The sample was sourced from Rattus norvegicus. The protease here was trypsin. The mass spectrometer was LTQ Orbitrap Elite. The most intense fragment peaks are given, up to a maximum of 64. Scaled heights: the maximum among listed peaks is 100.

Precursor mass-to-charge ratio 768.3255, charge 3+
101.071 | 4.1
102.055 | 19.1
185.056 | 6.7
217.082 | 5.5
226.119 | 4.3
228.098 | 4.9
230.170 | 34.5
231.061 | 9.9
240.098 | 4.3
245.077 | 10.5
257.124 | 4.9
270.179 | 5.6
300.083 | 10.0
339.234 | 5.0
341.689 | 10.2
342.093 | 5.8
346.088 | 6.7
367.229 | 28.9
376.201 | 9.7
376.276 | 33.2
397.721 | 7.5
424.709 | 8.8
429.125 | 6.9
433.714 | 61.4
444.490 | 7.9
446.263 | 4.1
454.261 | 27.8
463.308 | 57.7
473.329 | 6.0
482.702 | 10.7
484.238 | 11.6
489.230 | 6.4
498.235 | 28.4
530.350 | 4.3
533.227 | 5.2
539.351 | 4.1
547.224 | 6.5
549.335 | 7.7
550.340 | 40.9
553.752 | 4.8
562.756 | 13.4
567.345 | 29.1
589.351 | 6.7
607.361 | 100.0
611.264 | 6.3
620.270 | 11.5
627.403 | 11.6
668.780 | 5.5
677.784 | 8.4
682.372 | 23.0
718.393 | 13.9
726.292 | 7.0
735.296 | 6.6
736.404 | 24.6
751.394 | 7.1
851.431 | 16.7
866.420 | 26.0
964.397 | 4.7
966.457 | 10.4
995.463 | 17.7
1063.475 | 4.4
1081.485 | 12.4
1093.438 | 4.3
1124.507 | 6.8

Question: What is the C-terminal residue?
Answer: It is lysine (K).

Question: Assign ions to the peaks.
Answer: Imm-E = 102.055, internal DE-CO = 217.082, whole tag = 230.170, internal DD = 231.061, internal DE = 245.077, a1+ = 339.234, b4++ = 341.689, internal DDD = 346.088, b1+ = 367.229, b5-H3PO4++ = 376.201, y1+ = 376.276, b6-H3PO4++ = 433.714, b2+ = 454.261, y2+ = 463.308, b6++ = 482.702, b7-H3PO4++ = 498.235, a3+ = 539.351, b7++ = 547.224, b3-H2O+ = 549.335, y3+ = 550.340, b8-H3PO4++ = 562.756, b3+ = 567.345, y4-H2O+ = 589.351, y4+ = 607.361, b9-H3PO4++ = 620.270, b10-H3PO4++ = 677.784, b4+ = 682.372, y5-H2O+ = 718.393, b11-H3PO4++ = 735.296, y5+ = 736.404, b5-H3PO4+ = 751.394, y6+ = 851.431, b6-H3PO4+ = 866.420, b6+ = 964.397, y7+ = 966.457, b7-H3PO4+ = 995.463, y8-H2O+ = 1063.475, y8+ = 1081.485, b7+ = 1093.438, b8-H3PO4+ = 1124.507

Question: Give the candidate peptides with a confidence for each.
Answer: [TMT6plex]-HSLDS[Phospho]DEEDDDEGSSK[TMT6plex], high